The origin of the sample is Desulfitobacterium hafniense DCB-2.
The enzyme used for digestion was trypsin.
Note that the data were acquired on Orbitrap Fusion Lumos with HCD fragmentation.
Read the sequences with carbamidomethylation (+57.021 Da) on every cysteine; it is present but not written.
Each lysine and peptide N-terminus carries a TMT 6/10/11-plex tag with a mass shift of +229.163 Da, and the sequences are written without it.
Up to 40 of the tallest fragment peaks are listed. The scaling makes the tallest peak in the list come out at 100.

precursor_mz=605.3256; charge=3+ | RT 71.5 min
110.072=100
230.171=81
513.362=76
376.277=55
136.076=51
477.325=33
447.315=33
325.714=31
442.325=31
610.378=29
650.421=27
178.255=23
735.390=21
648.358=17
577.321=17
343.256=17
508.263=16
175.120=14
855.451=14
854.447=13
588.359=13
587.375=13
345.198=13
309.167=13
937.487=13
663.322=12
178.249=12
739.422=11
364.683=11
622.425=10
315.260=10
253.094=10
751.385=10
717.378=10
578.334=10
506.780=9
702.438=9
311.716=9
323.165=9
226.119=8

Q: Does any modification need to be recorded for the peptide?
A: Yes. Mods: oxidation on M6.

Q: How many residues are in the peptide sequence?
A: A total of 11 residues.

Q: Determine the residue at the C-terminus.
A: K, lysine.

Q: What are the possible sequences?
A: IVAHYM(ox)DEYAK
Posterior probability: 99%
Close rivals: n/a

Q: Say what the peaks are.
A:
Imm-H: 110.072
Imm-Y: 136.076
whole tag: 230.171
a1: 315.260
b4^2+: 325.714
b1: 343.256
y1: 376.277
b2: 442.325
y2: 447.315
b3: 513.362
y3: 610.378
a4: 622.425
b4: 650.421
y4: 739.422
y5: 854.447
y5 M+1: 855.451
y6-CH4SO: 937.487

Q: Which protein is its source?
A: Pyruvate:ferredoxin oxidoreductase (Dhaf_0054, B8FY18), residues 241 to 251.

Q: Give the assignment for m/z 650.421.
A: At m/z 650.421: b4, corresponding to the first 4 residues (IVAH), charge 1+.

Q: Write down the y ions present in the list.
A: y1, y2, y3, y4 and y5.